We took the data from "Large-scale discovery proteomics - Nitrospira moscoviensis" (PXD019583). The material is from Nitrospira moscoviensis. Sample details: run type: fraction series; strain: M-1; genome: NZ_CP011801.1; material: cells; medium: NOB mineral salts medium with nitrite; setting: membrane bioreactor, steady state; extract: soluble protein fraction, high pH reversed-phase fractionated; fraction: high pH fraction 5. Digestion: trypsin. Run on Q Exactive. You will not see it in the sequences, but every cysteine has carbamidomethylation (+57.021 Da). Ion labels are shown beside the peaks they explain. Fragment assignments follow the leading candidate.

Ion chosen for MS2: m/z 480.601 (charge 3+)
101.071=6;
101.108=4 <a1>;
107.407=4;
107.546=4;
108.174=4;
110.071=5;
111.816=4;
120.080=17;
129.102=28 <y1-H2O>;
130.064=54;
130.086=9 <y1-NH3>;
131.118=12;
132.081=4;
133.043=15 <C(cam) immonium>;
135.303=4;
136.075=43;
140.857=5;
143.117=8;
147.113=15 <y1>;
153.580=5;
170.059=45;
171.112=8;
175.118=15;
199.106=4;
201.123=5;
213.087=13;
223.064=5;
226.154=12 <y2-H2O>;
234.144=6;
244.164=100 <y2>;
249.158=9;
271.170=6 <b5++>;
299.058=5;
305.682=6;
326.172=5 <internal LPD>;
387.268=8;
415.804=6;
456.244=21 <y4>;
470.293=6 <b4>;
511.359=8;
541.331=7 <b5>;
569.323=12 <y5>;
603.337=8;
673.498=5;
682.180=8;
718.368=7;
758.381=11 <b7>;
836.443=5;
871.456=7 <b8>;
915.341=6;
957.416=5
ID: KLDIACGLLPDPK (prob. 0.99)
Modified residues: only the fixed ones
Elemental formula: C64H110N16O19S
Calculated mass: 1438.7854 Da
Share of listed intensity explained: 41%
Bond coverage: 7 of 12
Protein: Daunorubicin/doxorubicin resistance ATP-binding protein DrrA (drrA, A0A0K2G7I3)
Observed mass: 1438.781 Da